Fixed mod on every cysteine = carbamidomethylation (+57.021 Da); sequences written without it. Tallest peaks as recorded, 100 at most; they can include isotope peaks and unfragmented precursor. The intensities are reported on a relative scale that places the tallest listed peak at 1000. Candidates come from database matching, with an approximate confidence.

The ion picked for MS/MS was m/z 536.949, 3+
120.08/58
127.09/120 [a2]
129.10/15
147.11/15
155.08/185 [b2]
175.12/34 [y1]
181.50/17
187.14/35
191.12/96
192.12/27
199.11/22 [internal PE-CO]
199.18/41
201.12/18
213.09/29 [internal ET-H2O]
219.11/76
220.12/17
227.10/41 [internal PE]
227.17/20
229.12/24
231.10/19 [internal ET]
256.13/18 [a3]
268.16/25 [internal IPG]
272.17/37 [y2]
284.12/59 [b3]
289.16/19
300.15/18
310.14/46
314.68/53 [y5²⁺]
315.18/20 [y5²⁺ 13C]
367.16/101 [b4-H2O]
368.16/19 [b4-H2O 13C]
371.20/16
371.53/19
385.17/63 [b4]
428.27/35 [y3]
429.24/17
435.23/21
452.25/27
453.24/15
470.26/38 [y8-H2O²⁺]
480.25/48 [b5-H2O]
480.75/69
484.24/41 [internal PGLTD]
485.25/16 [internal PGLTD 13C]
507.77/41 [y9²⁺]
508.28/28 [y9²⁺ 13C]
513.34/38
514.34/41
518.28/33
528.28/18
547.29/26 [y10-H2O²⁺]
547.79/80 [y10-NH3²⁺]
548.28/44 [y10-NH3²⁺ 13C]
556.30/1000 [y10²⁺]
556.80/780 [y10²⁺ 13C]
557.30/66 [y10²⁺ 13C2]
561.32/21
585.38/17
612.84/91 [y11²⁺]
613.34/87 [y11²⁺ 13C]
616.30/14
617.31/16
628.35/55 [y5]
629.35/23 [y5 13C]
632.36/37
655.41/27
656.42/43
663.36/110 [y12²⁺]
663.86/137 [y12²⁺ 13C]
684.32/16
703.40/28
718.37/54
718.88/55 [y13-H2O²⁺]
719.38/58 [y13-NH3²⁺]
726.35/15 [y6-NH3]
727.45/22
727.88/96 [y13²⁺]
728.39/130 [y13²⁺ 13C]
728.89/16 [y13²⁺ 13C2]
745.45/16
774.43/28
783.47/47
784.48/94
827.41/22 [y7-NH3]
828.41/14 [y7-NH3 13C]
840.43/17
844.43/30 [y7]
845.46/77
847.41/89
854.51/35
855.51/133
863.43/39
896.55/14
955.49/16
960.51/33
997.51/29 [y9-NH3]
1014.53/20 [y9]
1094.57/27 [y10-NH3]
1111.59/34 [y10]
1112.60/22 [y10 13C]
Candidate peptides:
- GPETIPGLTDAERPR | 99%
Molecular formula: C68H113N21O24 | Intensity explained: 70% | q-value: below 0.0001 | Protein: Ribosomal protein RPS6 (TGRH88_009220, A0A7J6KCE7) | Stretches of unproven order: G1-P2, G7-L8, T9-D10, A11-E12

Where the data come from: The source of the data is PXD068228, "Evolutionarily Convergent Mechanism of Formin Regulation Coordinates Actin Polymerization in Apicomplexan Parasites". This one is from Toxoplasma gondii ME49. Conditions of this sample: strain: ME49; extract: in-gel tryptic digest. Protease for the digest: trypsin. The mass spectrometer was Orbitrap Eclipse.